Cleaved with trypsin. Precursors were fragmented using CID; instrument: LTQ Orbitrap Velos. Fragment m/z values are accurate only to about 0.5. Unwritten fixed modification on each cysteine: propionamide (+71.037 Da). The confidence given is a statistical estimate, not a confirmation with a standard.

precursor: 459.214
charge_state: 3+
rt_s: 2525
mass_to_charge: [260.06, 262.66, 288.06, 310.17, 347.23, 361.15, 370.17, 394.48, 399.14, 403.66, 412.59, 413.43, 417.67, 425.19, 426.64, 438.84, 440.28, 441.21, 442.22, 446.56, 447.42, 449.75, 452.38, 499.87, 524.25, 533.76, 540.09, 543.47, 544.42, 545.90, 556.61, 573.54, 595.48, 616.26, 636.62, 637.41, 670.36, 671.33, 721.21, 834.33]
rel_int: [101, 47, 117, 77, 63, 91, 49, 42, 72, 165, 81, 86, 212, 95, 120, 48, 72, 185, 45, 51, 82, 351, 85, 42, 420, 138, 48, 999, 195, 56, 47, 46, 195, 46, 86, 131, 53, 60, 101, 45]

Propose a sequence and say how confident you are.
1. EGHNDWLVDYK (secure, 99%)

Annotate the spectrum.
y2 at 310.17, y3 at 425.19, y4 at 524.25, y4++ at 262.66, y5 at 637.41, y6++ at 412.59, y9++ at 595.48, b6++ at 370.17, b7++ at 426.64, b9++ at 533.76, b6-H2O at 721.21, b6-H2O++ at 361.15, b7-H2O at 834.33, b7-H2O++ at 417.67

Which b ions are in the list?
b6, b7 and b9.